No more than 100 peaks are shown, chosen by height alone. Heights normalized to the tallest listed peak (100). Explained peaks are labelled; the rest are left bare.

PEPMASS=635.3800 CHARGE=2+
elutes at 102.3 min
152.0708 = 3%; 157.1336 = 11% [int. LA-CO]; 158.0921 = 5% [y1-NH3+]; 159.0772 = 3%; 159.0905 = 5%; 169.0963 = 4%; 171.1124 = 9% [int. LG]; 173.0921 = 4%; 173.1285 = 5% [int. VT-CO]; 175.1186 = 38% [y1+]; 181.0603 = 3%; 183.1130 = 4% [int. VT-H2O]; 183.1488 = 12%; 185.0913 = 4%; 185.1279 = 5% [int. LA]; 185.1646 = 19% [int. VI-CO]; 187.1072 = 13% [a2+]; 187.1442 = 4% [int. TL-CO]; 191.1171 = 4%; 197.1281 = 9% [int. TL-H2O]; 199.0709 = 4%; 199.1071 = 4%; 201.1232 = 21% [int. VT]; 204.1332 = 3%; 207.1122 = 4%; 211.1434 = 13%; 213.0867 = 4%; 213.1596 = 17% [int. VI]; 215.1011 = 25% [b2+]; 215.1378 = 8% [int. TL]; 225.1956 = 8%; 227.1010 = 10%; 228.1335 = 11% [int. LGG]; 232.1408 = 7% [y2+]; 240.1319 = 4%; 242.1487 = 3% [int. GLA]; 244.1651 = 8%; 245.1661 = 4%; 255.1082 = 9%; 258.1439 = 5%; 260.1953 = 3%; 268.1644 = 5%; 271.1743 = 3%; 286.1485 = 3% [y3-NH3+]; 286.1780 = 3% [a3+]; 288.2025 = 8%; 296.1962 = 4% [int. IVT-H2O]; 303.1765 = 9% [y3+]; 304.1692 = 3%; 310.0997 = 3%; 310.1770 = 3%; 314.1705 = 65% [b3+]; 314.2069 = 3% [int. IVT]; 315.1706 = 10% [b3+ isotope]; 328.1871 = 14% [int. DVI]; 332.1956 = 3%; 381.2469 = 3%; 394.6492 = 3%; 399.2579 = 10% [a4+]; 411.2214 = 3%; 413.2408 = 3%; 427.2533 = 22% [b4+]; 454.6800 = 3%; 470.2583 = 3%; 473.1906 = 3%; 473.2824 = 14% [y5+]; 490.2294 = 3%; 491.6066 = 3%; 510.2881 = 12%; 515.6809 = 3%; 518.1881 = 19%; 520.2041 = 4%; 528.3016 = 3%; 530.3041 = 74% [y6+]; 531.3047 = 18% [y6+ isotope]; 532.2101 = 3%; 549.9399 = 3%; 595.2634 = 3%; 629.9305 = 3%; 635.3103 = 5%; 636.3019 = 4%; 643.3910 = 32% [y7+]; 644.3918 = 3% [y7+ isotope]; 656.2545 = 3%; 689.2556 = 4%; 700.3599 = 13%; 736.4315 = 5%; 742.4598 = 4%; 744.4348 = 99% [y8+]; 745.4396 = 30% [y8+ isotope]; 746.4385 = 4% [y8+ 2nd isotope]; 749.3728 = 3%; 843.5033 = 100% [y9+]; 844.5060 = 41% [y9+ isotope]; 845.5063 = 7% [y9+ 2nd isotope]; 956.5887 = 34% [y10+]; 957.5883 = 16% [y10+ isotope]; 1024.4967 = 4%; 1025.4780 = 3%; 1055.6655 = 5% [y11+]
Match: VDVIVTLGGLAGR (0.99)
PTMs: none; Chemical formula: C56H100N16O17; Intensity explained: 75%; Bonds covered: 10 of 12; Source protein: Thiamine pyrophosphokinase 1 (TPK1, Q9H3S4); Position in protein: 119-131; Order not fixed by the main ion series: V1-D2, G9-L10

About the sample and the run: Taxon: Homo sapiens. Experimental condition: material: monocyte culture supernatant (secretome); method: SDS-PAGE in-gel digest, nanoLC-MS/MS Q Exactive HCD, label-free. The enzyme used for digestion was trypsin. The peptide ions were fragmented by HCD.